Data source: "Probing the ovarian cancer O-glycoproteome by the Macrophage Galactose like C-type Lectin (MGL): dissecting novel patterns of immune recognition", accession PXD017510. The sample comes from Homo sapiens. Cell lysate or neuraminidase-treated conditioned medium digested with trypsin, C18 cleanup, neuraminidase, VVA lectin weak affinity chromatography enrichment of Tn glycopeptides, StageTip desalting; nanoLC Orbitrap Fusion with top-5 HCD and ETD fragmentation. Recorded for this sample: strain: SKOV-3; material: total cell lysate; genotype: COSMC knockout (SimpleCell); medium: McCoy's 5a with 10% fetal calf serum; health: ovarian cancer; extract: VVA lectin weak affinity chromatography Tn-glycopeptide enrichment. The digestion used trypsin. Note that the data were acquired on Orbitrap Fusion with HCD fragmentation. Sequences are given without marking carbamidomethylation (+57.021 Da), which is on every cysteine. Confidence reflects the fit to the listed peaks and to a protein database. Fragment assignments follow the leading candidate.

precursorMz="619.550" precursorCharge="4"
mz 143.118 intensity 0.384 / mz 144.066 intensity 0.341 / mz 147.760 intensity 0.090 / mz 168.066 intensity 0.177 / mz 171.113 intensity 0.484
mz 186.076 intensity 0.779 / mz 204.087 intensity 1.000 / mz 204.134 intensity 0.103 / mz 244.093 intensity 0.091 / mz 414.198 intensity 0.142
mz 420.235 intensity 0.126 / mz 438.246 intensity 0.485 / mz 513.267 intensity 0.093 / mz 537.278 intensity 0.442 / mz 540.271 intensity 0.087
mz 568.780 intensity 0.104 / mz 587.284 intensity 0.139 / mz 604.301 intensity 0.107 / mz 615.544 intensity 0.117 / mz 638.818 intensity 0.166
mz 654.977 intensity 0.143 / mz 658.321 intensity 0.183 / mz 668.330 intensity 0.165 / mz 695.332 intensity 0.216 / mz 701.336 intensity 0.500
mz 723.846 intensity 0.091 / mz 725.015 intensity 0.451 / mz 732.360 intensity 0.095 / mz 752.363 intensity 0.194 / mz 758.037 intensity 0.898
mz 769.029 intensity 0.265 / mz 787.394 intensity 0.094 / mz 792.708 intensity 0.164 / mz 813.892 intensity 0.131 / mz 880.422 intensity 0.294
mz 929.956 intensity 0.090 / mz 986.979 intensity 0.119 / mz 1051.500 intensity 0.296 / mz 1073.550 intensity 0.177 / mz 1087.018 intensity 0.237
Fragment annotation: none
Top candidate: unassigned